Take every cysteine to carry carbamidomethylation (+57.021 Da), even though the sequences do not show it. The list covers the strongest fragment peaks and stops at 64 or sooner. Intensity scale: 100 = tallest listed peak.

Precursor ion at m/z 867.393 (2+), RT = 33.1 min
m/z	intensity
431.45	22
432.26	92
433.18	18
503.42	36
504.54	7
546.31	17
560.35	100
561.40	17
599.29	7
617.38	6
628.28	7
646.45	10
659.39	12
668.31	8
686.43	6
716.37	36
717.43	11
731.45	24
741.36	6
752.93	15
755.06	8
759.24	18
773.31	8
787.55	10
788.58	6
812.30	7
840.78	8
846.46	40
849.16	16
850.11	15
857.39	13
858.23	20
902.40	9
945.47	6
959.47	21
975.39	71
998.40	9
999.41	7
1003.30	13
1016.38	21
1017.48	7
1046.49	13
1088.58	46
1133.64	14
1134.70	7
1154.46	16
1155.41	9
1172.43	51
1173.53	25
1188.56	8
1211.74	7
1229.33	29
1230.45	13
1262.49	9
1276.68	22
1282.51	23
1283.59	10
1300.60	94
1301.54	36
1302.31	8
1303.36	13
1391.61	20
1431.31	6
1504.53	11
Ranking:
  TQIDGMIEDNADQQR | secure, 99%
Monoisotopic mass: 1732.7686 Da; Observed mass: 1732.771 Da; Order taken from the database: T1-Q2, G5-M6, Q13-R15
Fragment assignments: y3 431.45, y4 546.31, y5-H2O 599.29, y5 617.38, b6-H2O 628.28, b6 646.45, y6 731.45, b7-H2O 741.36, y13++ 752.93, y7 846.46, y8 975.39, y9 1088.58, b11 1188.56, y11 1276.68, y12 1391.61

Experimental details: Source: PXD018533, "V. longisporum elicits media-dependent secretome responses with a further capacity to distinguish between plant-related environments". Origin (species): Verticillium longisporum. Supernatant proteins precipitated with TCA/acetone, separated by 12% SDS-PAGE, lanes cut into ten slices, in-gel trypsin digestion; C18 PepMap nano-LC with LTQ Velos Pro MS/MS; Proteome Discoverer Sequest/Mascot search, spectral counting. Protein digestion was performed with trypsin. Measured on LTQ Orbitrap Velos (CID). MS2 resolution: low (0.5 m/z tolerance).